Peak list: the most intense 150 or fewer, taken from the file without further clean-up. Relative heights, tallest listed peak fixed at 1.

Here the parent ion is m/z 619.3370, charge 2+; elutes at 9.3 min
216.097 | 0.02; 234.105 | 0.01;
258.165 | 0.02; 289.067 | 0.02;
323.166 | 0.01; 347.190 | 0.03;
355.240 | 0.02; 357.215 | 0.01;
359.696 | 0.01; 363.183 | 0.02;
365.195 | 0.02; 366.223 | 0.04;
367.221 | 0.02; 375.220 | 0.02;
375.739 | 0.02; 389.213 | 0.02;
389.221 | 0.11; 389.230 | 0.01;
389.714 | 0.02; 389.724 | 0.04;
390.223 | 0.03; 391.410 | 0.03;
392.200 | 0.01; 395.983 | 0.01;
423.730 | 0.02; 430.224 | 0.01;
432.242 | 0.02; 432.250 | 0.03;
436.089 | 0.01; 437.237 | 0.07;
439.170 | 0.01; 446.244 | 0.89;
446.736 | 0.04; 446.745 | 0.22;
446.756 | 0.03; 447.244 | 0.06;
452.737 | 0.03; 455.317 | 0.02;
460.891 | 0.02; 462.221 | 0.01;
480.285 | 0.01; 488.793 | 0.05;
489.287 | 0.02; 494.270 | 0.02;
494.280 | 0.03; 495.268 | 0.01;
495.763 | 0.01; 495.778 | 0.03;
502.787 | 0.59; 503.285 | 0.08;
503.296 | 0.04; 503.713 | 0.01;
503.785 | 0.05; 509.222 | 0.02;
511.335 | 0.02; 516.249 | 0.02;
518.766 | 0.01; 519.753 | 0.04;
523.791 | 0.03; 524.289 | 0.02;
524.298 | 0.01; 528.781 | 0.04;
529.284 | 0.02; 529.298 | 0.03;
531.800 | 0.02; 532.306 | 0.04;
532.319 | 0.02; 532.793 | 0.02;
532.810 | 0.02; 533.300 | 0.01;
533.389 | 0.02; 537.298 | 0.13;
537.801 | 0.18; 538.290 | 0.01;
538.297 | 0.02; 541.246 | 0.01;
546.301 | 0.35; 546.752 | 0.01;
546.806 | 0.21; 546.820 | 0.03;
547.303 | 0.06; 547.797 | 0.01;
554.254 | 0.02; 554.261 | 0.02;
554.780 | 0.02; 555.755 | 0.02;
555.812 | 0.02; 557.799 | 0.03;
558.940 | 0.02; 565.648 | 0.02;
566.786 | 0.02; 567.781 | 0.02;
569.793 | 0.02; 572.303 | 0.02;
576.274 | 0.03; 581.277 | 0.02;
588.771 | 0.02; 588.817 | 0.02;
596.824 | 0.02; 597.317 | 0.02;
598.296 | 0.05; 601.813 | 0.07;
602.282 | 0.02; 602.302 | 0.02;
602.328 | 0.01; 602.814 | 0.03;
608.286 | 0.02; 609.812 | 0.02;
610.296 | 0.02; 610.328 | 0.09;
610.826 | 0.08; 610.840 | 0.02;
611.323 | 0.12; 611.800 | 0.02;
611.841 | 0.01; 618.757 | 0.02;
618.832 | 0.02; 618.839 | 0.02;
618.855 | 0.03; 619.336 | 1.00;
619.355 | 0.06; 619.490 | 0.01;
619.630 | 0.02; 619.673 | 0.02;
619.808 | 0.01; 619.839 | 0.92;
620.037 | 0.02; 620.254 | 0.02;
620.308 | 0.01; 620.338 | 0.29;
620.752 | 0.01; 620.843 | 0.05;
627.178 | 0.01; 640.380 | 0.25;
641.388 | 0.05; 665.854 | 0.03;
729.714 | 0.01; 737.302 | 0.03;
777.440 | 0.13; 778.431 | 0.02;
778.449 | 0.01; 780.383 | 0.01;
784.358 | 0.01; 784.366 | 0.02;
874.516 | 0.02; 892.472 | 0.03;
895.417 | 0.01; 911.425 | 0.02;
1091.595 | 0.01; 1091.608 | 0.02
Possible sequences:
* RVVVGEHNLSQ	99%
Molecular formula: C52H88N18O17
Calculated monoisotopic mass: 1236.6575 Da
Error: +1.6 ppm
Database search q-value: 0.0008
Source protein: Chymotrypsin-like elastase family member 1 (Cela1, Q91X79)
Neutral mass: 1236.659 Da
Order taken from the database: R1-V3
Peak annotations:
p++ 619.336
b8++ 446.244
b9++ 502.787
b10++ 546.301
b6 640.380
b8++ M+1 446.745
b10++ M+1 546.806
b7 777.440
b10-H2O++ 537.298
p-H2O++ M+2 611.323
b7++ 389.221
p-H2O++ 610.328
p-H2O++ M+1 610.826
b9++ M+1 503.285
b8-H2O++ 437.237
b10++ M+2 547.303
b8++ M+2 447.244
y5 598.296
b9++ M+2 503.785
b6 M+1 641.388
b7++ M+1 389.724
b7++ M+2 390.223
y3 347.190
int(HNL) 365.195
b5 511.335
y2-H2O 216.097
y5-NH3 581.277
b9-NH3++ 494.270
b3 355.240
y2 234.105
b10 1091.595
b7 M+1 778.449
y7 784.358

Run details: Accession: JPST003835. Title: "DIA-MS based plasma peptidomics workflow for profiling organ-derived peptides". The specimen is from Mus musculus. The spectra come from peptides that were not subjected to protease digestion. Mass spectrometer: timsTOF HT.